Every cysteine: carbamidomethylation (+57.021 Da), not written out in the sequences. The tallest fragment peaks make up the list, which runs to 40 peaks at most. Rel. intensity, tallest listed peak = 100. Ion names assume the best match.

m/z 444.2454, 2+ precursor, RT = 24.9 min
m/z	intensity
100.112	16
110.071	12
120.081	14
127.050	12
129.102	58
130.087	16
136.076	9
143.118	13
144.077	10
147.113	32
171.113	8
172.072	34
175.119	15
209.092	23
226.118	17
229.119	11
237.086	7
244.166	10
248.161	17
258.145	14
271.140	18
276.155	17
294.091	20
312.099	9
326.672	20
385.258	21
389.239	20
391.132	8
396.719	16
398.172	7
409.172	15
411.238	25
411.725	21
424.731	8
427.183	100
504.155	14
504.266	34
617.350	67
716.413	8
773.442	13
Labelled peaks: 129.102 is y_1-H2O, 130.087 is y_1-NH3, 144.077 is a_2, 147.113 is y_1, 172.072 is b_2, 258.145 is y_2-H2O, 271.140 is b_3, 276.155 is y_2, 389.239 is y_3, 504.266 is y_4, 617.350 is y_5, 716.413 is y_6, 773.442 is y_7
Ranking:
1. NGVIDLEK - 99%
Molecular formula: C38H66N10O14; Mass error: +0.3 ppm; Explained intensity: 42%; Observed mass: 886.476 Da

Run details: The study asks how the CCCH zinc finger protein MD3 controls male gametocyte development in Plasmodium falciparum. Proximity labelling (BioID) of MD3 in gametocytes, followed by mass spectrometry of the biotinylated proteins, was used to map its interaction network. Sample details: organism: Plasmodium falciparum. Proteins were digested with trypsin. Fragmentation by HCD.